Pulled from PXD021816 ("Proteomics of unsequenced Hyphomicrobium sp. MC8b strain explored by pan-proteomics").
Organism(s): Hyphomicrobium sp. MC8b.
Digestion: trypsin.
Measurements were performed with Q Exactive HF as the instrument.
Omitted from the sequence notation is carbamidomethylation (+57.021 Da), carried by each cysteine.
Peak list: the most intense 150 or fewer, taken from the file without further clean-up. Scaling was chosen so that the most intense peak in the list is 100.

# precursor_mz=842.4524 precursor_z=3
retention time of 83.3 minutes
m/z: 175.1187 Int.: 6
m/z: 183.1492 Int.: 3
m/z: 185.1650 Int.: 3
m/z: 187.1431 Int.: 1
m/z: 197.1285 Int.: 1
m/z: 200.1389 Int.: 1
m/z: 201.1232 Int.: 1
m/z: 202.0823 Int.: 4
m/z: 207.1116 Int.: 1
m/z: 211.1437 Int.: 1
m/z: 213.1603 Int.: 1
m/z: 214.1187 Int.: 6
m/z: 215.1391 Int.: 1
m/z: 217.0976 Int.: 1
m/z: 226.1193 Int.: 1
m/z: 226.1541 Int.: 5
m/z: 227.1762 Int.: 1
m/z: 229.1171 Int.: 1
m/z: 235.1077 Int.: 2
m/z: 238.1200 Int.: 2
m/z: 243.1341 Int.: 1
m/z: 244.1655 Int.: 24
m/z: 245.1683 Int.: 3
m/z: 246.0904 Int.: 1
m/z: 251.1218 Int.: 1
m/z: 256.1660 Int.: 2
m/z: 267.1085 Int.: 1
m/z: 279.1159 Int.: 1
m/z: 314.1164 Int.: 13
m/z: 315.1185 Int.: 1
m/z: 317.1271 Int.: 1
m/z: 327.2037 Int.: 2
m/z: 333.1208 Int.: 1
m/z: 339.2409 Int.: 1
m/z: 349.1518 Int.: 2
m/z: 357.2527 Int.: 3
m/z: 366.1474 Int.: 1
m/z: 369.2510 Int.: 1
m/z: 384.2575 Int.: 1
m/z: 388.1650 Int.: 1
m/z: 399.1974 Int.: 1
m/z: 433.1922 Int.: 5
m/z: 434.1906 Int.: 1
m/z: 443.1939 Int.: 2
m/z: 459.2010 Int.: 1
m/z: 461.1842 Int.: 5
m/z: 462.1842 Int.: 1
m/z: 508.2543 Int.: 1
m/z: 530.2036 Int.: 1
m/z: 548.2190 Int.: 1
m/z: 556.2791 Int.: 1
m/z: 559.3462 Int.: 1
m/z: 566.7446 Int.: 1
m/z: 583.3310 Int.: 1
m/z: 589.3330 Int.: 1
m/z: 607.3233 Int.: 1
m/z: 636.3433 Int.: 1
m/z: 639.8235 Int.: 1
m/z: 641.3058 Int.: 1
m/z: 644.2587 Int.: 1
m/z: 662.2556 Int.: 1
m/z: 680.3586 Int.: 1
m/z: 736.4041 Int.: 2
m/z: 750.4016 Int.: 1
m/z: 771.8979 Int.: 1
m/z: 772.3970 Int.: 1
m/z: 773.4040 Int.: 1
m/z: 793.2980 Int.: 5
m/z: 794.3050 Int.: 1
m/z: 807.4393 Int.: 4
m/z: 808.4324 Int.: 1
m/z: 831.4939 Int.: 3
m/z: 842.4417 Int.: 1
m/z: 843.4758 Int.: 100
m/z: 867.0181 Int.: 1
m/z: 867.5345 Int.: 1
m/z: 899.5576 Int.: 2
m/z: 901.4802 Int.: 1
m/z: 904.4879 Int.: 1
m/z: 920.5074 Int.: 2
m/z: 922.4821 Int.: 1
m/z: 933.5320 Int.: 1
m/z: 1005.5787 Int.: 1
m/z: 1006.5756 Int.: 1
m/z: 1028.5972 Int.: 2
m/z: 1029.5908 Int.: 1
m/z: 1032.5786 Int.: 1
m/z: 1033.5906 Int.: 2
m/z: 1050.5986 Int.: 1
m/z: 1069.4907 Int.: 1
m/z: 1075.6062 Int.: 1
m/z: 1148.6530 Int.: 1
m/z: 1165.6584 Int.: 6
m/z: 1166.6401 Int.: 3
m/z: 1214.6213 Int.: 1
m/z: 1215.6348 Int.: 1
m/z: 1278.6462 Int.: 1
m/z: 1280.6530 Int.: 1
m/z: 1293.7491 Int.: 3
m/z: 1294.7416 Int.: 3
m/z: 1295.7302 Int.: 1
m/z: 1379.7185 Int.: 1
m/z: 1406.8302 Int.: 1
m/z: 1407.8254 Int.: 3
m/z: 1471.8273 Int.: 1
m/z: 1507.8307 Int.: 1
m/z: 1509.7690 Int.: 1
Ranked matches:
#1 [Gln->pyro-Glu]-QAMFSNMAAALIKHEQIVTTLPK	probable, 90%
Mods: cyclisation to pyroglutamate on the N-terminus
Calculated monoisotopic mass: 2524.3182 Da
Error: +6.8 ppm
Matched intensity: 36%
Cleavages seen: 14 of 22
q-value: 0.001
From protein: Large ribosomal subunit protein bL17 (rplQ, A0A1I7NCM3)
Residues: 18-40
Stretches of unproven order: Q1-M3, A9-L11, Q16-V18, P22-K23
Ion assignments: 244.1655 y2; 357.2527 y3; 559.3462 y5; 899.5576 y8; 1028.5972 y9; 1165.6584 y10; 583.3310 y10++; 1293.7491 y11; 1406.8302 y12; 831.4939 y15++; 867.0181 y16++; 314.1164 b3; 461.1842 b4; 548.2190 b5; 662.2556 b6; 793.2980 b7; 226.1541 y2-H2O; 339.2409 y3-H2O; 530.2036 b5-H2O; 433.1922 a4; 842.4417 precursor+++; 214.1187 int. AAA; 256.1660 int. AAL; 317.1271 int. NMA; 327.2037 int. AAAL; 333.1208 int. SNM; 349.1518 int. FSN; 366.1474 int. MFS; 369.2510 int. AALI; 388.1650 int. NMAA; 508.2543 int. HEQI; 245.1683 y2 iso1; 315.1185 b3 iso1; 462.1842 b4 iso1; 794.3050 b7 iso1; 1294.7416 y11 iso1